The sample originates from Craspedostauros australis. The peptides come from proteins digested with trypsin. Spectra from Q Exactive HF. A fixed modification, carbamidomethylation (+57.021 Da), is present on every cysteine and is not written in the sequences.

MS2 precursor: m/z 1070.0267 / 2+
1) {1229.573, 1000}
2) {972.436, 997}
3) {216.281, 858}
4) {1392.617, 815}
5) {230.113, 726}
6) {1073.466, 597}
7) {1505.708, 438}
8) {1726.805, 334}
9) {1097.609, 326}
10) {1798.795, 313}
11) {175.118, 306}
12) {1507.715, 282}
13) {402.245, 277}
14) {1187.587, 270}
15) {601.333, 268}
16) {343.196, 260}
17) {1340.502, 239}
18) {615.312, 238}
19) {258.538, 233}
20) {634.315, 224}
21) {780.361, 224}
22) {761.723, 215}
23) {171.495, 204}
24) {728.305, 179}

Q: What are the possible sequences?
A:
#1 TQIAGYLYGVTPEDNDQVR (99%)

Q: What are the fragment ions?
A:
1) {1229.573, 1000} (y11)
2) {972.436, 997} (y8)
3) {216.281, 858} (?)
4) {1392.617, 815} (y12)
5) {230.113, 726} (b2)
6) {1073.466, 597} (y9)
7) {1505.708, 438} (y13)
8) {1726.805, 334} (?)
9) {1097.609, 326} (?)
10) {1798.795, 313} (?)
11) {175.118, 306} (y1)
12) {1507.715, 282} (?)
13) {402.245, 277} (y3)
14) {1187.587, 270} (?)
15) {601.333, 268} (?)
16) {343.196, 260} (b3)
17) {1340.502, 239} (?)
18) {615.312, 238} (?)
19) {258.538, 233} (?)
20) {634.315, 224} (b6)
21) {780.361, 224} (?)
22) {761.723, 215} (?)
23) {171.495, 204} (?)
24) {728.305, 179} (?)

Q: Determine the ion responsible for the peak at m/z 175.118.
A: The peak at m/z 175.118 belongs to y1, i.e. the last residue (R), charge 1+.

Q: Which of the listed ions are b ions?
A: b2, b3 and b6.